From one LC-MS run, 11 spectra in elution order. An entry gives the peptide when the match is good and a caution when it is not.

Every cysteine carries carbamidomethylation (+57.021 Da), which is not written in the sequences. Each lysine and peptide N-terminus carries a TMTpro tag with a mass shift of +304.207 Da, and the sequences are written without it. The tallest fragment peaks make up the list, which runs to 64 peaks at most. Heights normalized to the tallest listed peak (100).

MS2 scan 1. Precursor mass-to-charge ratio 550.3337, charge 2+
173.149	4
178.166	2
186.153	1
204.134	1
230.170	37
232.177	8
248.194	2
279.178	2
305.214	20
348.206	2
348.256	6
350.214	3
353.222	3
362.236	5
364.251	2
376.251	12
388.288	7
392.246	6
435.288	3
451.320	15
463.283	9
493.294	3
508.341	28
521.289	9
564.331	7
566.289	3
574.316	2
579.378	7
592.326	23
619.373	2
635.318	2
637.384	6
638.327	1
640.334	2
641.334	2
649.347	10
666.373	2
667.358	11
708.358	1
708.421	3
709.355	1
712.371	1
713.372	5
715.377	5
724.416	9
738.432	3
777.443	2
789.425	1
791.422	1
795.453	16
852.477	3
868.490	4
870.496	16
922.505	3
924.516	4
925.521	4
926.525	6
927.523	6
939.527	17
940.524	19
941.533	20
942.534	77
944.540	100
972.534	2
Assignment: none found

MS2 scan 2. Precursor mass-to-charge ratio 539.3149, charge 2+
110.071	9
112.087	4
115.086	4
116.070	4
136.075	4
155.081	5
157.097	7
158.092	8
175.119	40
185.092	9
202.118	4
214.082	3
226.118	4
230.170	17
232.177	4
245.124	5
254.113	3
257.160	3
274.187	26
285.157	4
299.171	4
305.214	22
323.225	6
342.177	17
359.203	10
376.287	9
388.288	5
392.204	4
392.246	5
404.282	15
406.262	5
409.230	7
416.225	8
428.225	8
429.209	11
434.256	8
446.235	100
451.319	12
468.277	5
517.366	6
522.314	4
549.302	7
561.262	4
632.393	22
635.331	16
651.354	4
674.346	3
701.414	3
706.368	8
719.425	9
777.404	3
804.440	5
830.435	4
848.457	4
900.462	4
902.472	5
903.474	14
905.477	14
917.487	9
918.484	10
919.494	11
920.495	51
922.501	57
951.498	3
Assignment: VLDSPSR [likely]
Interpreted peaks:
y1: 175.119
y3: 359.203
y4: 446.235
y5: 561.262
y6: 674.346
b1: 404.282
b2: 517.366
b3: 632.393
b4: 719.425
y1-NH3: 158.092
y2-NH3: 245.124
y3-NH3: 342.177
y4-H2O: 428.225
y4-NH3: 429.209
b4-H2O: 701.414
a1: 376.287
R-NH3 immonium: 112.087
intact tag: 305.214

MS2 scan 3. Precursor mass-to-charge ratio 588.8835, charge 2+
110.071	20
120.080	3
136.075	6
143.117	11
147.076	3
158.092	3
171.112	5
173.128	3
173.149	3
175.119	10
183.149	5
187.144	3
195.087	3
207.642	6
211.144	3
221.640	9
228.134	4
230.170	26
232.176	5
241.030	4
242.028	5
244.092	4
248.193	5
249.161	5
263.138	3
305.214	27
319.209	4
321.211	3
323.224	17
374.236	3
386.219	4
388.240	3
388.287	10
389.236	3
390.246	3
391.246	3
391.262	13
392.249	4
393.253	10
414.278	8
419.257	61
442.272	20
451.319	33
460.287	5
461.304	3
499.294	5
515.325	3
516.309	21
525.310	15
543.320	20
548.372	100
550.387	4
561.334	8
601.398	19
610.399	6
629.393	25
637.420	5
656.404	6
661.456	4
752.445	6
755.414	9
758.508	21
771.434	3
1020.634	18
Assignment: none found

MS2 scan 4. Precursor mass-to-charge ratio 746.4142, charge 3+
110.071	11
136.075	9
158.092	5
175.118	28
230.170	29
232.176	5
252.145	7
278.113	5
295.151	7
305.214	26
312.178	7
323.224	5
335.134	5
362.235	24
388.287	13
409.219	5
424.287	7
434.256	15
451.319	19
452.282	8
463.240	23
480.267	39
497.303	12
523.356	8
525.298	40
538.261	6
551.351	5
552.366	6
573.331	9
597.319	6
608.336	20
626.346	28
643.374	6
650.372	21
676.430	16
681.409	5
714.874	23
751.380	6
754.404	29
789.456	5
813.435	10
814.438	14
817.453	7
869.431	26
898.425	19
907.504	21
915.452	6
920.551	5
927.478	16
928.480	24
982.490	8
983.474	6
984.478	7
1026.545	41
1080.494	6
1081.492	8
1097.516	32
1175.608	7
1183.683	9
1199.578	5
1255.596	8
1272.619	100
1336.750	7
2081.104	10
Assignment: EYWDKPEETK [very likely]
Modifications: only the fixed ones | Chemical formula: C84[13C]21H160N16[15N]6O30 | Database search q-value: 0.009
Interpreted peaks:
y1: 451.319
y2: 552.366
y3: 681.409
y5: 907.504
b1: 434.256
b2: 597.319
b4: 898.425
Y immonium: 136.075
intact tag: 305.214
Likely also present: GYTQDNNIVNYGIPAHR (3+), giving y1 175.118, y2 312.178, y4 480.267, b2 525.298, b3 626.346, y6 650.372, b4 754.404, y7 813.435, b5 869.431, y8 927.478, b6 983.474, y9 1026.545, b7 1097.516

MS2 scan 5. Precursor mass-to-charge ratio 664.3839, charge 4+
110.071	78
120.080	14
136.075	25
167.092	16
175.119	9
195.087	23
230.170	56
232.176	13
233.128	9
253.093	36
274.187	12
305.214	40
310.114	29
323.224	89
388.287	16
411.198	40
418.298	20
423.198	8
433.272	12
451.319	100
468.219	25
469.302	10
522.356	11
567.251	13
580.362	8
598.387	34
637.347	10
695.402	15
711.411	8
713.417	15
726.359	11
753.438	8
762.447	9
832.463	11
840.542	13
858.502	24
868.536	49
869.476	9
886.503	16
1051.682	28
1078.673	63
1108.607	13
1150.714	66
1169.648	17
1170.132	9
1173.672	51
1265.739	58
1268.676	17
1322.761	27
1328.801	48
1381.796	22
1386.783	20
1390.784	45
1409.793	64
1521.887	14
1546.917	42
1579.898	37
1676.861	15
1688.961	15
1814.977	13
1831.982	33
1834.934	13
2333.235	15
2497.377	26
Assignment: QRPAEIKDYSPYFK [very likely]
Modifications: only the fixed ones | Chemical formula: C105[13C]21H195N23[15N]6O32 | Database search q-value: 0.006
Interpreted peaks:
y1: 451.319
y2: 598.387
y4: 858.502
y6: 1108.607
b1: 433.272
b5: 886.503
b8: 1546.917
b5-NH3: 869.476
F immonium: 120.080
Y immonium: 136.075
intact tag: 305.214

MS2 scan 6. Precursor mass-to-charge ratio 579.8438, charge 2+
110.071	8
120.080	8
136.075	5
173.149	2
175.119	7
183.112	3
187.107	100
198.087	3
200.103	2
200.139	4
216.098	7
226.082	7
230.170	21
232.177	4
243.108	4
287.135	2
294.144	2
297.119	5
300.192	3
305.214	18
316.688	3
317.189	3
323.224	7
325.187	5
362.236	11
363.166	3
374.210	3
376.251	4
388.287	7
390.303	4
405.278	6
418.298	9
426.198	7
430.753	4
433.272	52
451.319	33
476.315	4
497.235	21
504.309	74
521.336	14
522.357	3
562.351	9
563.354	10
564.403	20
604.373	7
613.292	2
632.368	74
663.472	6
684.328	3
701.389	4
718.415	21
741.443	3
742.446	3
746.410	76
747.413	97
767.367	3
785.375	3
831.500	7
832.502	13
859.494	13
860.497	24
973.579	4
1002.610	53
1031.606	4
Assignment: unidentified

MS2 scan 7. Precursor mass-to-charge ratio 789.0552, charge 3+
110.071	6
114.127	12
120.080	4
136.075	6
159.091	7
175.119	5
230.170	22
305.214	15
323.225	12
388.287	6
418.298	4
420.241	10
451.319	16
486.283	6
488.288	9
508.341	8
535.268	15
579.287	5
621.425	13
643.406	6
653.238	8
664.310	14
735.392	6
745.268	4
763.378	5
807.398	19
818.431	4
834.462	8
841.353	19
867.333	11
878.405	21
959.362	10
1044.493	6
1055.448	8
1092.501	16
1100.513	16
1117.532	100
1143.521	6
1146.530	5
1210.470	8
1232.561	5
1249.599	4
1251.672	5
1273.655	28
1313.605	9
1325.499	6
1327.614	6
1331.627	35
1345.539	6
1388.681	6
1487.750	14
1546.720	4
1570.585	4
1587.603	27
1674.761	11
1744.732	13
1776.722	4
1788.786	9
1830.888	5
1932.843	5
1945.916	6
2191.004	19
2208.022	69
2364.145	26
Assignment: not identified

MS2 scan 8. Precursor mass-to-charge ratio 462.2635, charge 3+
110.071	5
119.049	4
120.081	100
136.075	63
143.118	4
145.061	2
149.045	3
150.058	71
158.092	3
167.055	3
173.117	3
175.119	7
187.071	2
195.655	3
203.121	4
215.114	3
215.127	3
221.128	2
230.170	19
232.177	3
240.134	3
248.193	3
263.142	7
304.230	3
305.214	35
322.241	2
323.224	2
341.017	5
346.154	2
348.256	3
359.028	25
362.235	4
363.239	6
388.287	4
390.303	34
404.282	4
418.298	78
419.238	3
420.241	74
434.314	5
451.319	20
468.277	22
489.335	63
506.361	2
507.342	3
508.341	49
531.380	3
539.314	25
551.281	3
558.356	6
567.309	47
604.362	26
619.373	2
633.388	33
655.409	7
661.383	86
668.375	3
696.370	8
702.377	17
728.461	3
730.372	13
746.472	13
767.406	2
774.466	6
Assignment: none found

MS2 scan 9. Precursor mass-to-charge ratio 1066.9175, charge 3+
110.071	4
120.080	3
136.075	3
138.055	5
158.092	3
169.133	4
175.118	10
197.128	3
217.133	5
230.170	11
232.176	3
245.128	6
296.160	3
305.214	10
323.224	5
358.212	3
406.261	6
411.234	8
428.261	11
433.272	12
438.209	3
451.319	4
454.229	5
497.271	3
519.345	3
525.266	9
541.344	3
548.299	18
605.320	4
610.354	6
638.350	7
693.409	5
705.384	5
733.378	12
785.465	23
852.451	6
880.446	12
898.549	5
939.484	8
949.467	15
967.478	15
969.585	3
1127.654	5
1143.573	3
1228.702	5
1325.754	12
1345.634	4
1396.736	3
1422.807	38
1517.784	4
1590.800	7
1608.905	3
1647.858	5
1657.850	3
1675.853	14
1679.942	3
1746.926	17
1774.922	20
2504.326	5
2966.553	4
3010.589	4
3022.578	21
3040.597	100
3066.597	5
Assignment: no peptide assigned
Part of the spectrum fits: TLSSPSNRPSGEASVPPTSAALPFLPVGR (3+), giving y1 175.118, y4 428.261, b2 519.345, y5 541.344, b4 693.409, y7 785.465, y8 898.549, y9 969.585, y11 1127.654, y12 1228.702, y13 1325.754, y14 1422.807, b12 1517.784, y16 1608.905, b14 1675.853, y17 1679.942, b15 1774.922, y25 2504.326

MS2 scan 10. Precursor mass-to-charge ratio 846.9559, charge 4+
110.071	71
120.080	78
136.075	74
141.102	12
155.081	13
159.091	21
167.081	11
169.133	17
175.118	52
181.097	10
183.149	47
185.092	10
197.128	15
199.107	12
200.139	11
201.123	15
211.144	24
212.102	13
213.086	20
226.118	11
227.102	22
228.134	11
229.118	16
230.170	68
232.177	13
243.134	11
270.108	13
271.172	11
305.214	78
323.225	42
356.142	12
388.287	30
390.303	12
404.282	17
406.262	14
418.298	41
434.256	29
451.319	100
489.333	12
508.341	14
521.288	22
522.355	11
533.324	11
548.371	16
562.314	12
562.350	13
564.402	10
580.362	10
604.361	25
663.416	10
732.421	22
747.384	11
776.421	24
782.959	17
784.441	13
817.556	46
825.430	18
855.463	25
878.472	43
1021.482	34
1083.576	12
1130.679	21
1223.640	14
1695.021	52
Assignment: none found

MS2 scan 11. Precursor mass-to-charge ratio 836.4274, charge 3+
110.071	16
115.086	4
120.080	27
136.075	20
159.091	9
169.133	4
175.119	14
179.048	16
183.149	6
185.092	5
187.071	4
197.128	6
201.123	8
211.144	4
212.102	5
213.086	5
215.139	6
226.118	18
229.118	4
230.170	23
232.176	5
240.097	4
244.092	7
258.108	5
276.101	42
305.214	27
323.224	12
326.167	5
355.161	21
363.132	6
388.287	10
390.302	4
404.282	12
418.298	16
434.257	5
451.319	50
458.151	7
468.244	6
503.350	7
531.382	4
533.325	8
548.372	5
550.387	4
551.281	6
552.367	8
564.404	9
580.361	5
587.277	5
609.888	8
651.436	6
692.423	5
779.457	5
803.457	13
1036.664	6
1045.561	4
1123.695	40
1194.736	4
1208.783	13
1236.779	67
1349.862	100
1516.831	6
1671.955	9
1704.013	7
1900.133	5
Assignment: unassigned

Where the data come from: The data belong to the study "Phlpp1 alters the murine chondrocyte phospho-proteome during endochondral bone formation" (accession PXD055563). The sample under study is from Mus musculus. Sample details: material: chondrocytes; extract: total protein (unenriched); fraction: 01. The peptides come from proteins digested with trypsin. Instrument for these spectra: Orbitrap Fusion Lumos.